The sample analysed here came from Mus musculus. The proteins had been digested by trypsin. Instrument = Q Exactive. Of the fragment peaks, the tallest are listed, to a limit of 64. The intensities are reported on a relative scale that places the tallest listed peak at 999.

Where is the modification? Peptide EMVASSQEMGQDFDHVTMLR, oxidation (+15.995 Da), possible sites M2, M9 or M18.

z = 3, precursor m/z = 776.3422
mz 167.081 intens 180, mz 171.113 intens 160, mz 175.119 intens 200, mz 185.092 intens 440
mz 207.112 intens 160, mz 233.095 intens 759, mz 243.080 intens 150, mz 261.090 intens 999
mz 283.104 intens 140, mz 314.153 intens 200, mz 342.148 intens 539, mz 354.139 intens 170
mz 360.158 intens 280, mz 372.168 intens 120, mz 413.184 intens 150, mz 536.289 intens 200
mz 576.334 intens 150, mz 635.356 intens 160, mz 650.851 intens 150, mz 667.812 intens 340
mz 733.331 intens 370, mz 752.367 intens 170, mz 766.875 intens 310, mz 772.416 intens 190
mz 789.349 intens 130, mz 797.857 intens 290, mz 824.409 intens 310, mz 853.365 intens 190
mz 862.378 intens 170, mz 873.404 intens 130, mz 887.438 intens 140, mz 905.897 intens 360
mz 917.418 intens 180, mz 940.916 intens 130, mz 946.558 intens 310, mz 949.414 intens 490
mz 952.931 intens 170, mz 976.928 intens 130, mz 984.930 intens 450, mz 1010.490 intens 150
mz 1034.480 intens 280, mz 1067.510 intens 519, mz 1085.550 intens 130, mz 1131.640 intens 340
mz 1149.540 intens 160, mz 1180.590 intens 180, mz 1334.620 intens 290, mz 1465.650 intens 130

y4 at 536.289, y11++ at 667.812 and y11 at 1334.620 can be explained by M18 but not by M9. M18, not M2, is consistent with b2 at 261.090, y11++ at 667.812 and b7 at 733.331. The modification is on M18: EMVASSQEMGQDFDHVTM[+15.9949]LR.

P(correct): 0.99
Peak identities: 171.11 is internal VA, 175.12 is y1, 233.10 is a2, 243.08 is b2-H2O, 261.09 is b2, 342.15 is b3-H2O, 360.16 is b3, 413.18 is b4-H2O, 536.29 is y4, 635.36 is y5, 667.81 is y11++, 733.33 is b7, 772.42 is y6, 789.35 is y13-NH3++, 797.86 is y13++, 853.37 is y14-NH3++, 862.38 is b8, 887.44 is y7, 1149.54 is y9, 1334.62 is y11, 1465.65 is y12